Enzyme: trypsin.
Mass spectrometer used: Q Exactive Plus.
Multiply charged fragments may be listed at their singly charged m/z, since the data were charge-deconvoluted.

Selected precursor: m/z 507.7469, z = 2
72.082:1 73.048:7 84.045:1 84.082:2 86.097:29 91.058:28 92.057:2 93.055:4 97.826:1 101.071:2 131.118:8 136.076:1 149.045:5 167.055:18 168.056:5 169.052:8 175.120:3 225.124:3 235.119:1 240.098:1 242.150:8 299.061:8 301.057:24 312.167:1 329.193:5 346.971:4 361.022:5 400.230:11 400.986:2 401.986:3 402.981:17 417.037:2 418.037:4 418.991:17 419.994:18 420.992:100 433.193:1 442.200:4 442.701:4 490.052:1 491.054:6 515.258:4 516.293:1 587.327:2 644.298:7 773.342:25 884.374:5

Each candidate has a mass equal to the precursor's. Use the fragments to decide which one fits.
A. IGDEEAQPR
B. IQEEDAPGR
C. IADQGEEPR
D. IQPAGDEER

The answer is B. The matched b and y ions number 2 for A, 7 for B, 1 for C and 3 for D.

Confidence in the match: secure, 99%
Ions assigned: 84.05 is imm E-H2O; 86.10 is imm L/I; 101.07 is imm Q; 175.12 is y1; 225.12 is b2-NH3; 242.15 is b2; 312.17 is y3-NH3; 329.19 is y3; 400.23 is y4; 442.20 is y8-H2O 2+; 442.70 is y8-H2O 2+ M+1; 515.26 is y5; 644.30 is y6; 773.34 is y7; 884.37 is y8-NH3